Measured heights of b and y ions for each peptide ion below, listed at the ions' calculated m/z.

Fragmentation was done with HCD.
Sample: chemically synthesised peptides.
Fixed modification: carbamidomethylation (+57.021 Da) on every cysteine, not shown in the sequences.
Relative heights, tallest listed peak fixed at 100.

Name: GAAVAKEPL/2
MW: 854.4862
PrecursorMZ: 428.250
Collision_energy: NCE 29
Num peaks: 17
129.066 41 b2
132.102 8 y1
200.103 69 b3
229.155 58 y2
299.171 11 b4
328.703 11 y6^2+
358.197 12 y3
362.703 2 b8^2+
364.221 4 y7^2+
370.208 2 b5
486.292 16 y4
498.303 1 b6
557.329 100 y5
627.346 18 b7
656.398 24 y6
724.399 2 b8
727.435 14 y7

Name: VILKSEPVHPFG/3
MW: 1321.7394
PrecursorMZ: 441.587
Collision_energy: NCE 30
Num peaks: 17
213.160 31 b2
223.108 23 y2
229.113 3 y4^2+
320.160 100 y3
326.244 2 b3
327.174 10 y6^2+
457.219 20 y4
499.259 56 y9^2+
555.801 41 y10^2+
612.343 15 y11^2+
624.361 3 b11^2+
653.341 41 y6
670.413 4 b6
782.383 6 y7
866.535 5 b8
869.415 70 y8
997.510 14 y9

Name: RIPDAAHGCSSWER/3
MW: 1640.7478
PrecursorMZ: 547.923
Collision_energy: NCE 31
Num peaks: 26
175.119 16 y1
270.192 3 b2
304.162 1 y2
381.206 32 b7^2+
409.717 17 b8^2+
482.272 39 b4
489.732 10 b9^2+
490.241 6 y3
509.712 59 y8^2+
533.248 5 b10^2+
545.230 6 y9^2+
553.309 20 b5
576.764 5 b11^2+
577.273 9 y4
580.749 28 y10^2+
624.346 93 b6
638.262 1 y11^2+
664.305 18 y5
669.804 3 b12^2+
686.789 16 y12^2+
734.325 9 b13^2+
743.331 4 y13^2+
761.405 4 b7
824.336 23 y6
881.357 100 y7
1018.416 7 y8

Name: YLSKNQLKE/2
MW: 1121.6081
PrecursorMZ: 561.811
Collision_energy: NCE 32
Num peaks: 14
148.060 14 y1
276.155 22 y2
277.155 26 b2
380.222 5 y6^2+
389.239 5 y3
423.738 14 y7^2+
480.280 17 y8^2+
606.325 5 b5
631.341 10 y5
734.383 13 b6
759.436 12 y6
846.468 100 y7
847.467 37 b7
959.552 11 y8

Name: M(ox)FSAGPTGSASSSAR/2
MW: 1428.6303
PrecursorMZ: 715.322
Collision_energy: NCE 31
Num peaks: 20
175.119 5 y1
295.111 64 b2
333.188 2 y3
382.143 20 b3
420.220 5 y4
453.180 2 b4
460.725 12 y10^2+
489.236 9 y11^2+
507.252 9 y5
510.202 7 b5
568.271 2 y13^2+
578.289 10 y6
665.321 10 y7
722.343 24 y8
823.390 8 y9
920.443 64 y10
977.465 100 y11
1048.502 55 y12
1135.534 69 y13
1282.602 6 y14

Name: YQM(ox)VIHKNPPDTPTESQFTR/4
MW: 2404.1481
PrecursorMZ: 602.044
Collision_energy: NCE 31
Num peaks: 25
175.119 21 y1
276.167 18 y2
292.129 38 b2
423.235 54 y3
439.165 15 b3
447.220 5 b11^3+
483.238 41 y8^2+
515.761 3 b8^2+
538.233 15 b4
551.294 38 y4
564.287 5 b9^2+
591.275 13 y10^2+
623.315 5 y16^3+
638.326 100 y5
651.317 5 b5
670.327 20 b11^2+
688.328 5 y12^2+
720.851 41 b12^2+
767.368 61 y6
769.377 5 b13^2+
788.376 10 b6
819.901 5 b14^2+
868.416 46 y7
965.469 23 y8
1030.514 5 b8

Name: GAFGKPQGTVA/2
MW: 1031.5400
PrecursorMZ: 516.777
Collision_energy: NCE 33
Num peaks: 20
129.066 39 b2
189.123 88 y2
276.134 21 b3
290.171 2 y3
333.156 12 b4
343.685 4 b7^2+
347.193 2 y4
372.195 6 b8^2+
422.719 12 b9^2+
452.748 9 y9^2+
461.251 18 b5
558.303 10 b6
572.304 57 y6
686.362 17 b7
700.399 13 y7
743.383 24 b8
757.420 68 y8
844.431 100 b9
904.489 25 y9
943.500 7 b10

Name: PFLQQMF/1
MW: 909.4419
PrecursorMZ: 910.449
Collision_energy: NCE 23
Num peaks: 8
245.128 5 b2
358.213 11 b3
425.185 7 y3
486.271 55 b4
553.244 19 y4
614.330 69 b5
666.328 12 y5
745.370 100 b6

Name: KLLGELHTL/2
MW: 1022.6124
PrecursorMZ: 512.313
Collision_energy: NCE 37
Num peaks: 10
132.102 50 y1
233.150 38 y2
242.186 38 b2
370.208 100 y3
396.242 25 b7^2+
541.334 25 b5
654.419 50 b6
669.357 54 y6
782.441 63 y7
895.525 25 y8

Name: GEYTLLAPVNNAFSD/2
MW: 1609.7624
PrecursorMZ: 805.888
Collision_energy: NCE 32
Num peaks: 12
134.045 20 y1
187.071 21 b2
221.077 82 y2
350.135 31 b3
368.145 16 y3
451.182 27 b4
564.266 23 b5
667.268 9 y6
677.350 22 b6
748.388 23 b7
863.389 100 y8
934.427 48 y9

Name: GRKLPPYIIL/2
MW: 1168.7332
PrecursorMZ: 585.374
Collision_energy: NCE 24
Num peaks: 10
245.186 17 y2
358.270 1 y3
406.742 5 b7^2+
455.309 8 b4
463.285 80 b8^2+
519.827 100 b9^2+
715.439 8 y6
812.478 8 b7
925.562 34 b8
1038.646 2 b9

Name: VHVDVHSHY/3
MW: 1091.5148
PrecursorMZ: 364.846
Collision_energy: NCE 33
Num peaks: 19
182.081 37 y1
237.135 100 b2
272.119 51 y4^2+
319.140 49 y2
321.653 33 y5^2+
336.203 10 b3
344.182 1 b6^2+
379.167 9 y6^2+
406.172 44 y3
428.701 8 y7^2+
451.230 54 b4
497.230 9 y8^2+
543.231 27 y4
550.298 6 b5
642.299 8 y5
687.357 1 b6
757.326 16 y6
774.389 2 b7
856.395 5 y7

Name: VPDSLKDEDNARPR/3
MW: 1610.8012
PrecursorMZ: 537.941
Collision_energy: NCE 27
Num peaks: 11
197.128 11 b2
307.180 26 y5^2+
364.694 5 y6^2+
399.187 42 b4
429.215 21 y7^2+
486.728 16 y8^2+
550.776 32 y9^2+
607.318 16 y10^2+
650.834 47 y11^2+
708.347 100 y12^2+
756.874 95 y13^2+